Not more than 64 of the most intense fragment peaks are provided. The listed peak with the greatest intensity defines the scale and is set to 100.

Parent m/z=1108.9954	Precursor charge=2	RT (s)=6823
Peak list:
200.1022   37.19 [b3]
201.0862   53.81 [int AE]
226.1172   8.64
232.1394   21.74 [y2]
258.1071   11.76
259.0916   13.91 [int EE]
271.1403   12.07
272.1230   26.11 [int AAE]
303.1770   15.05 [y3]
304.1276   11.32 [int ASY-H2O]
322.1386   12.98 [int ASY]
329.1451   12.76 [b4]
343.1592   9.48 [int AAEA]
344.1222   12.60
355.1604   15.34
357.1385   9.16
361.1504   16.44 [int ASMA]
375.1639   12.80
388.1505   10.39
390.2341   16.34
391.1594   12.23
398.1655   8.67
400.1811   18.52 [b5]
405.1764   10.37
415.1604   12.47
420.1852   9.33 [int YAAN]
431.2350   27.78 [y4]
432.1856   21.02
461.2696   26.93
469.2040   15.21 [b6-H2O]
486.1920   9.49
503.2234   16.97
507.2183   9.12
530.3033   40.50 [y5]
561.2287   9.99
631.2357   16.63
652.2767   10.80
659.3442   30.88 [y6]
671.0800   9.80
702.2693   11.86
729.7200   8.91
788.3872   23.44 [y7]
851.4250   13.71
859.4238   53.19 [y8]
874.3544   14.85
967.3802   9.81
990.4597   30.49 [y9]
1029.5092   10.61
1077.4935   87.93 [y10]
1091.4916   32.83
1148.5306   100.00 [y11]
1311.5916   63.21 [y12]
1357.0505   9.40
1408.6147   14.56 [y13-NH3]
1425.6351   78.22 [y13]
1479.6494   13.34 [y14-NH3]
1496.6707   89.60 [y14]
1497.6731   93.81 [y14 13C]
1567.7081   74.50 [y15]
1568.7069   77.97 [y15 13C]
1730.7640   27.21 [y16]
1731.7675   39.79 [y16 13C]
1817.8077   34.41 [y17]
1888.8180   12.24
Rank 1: GAAEASYAANYASMAEEVQAGR (99%)
Elemental formula: C92H141N27O35S; Share of listed intensity explained: 76%; Organism: Chlorobaculum tepidum; Precursor neutral mass: 2215.976 Da; Residues whose order the peaks leave open: G1-A3, G21-R22

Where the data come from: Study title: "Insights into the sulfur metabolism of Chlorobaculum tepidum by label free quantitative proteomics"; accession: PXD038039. The sample was obtained from Chlorobaculum tepidum TLS. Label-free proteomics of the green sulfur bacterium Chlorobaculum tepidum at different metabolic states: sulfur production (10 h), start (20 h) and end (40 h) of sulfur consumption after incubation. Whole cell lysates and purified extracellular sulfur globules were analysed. Experimental condition: material: whole cell lysate; time: 20 hours post incubation. Proteins were proteolysed with trypsin. The fragments were produced by HCD.